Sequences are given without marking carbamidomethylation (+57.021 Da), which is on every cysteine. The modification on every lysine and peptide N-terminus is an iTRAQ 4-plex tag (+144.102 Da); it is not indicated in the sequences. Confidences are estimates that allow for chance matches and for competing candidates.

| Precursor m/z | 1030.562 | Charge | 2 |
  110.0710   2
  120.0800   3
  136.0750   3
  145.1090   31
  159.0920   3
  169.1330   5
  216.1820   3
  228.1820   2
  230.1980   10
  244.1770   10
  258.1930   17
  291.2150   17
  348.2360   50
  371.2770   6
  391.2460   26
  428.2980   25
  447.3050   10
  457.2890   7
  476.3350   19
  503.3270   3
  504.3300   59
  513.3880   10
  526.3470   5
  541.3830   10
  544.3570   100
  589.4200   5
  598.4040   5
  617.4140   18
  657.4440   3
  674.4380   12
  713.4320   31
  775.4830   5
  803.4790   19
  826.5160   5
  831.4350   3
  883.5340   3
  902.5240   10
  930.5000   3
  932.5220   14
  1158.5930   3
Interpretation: ILGLGDLGCN[Deamidated]GMGIPVGK - 98%
Mods: deamidation on N10
Formula: C84[13C]6H154N22[15N]2O26S2
Monoisotopic mass: 2059.1050 Da
Explained intensity: 61%
Protein: NADP-dependent malic enzyme (Me1, P06801)
Position in protein: 156-173
Taxon: Mus musculus
Neutral mass: 2059.109 Da
Marked peaks:
cleaved tag: 145.1090
a1: 230.1980
b1: 258.1930
y1: 291.2150
y2: 348.2360
b2: 371.2770
b3: 428.2980
y3: 447.3050
a4: 513.3880
y4-18: 526.3470
b4: 541.3830
y4: 544.3570
b5: 598.4040
y5: 657.4440
b6: 713.4320
b7: 826.5160
b8: 883.5340
y8: 902.5240
b10: 1158.5930

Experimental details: The sample was sourced from Mus musculus. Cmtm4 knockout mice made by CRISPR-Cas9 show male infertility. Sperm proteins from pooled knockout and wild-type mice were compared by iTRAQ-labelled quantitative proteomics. Experimental condition: material: sperm; itraq mix: Cmtm4 knockout and wild type. The protein sample was treated with trypsin for digestion. The peptides were measured on Q Exactive.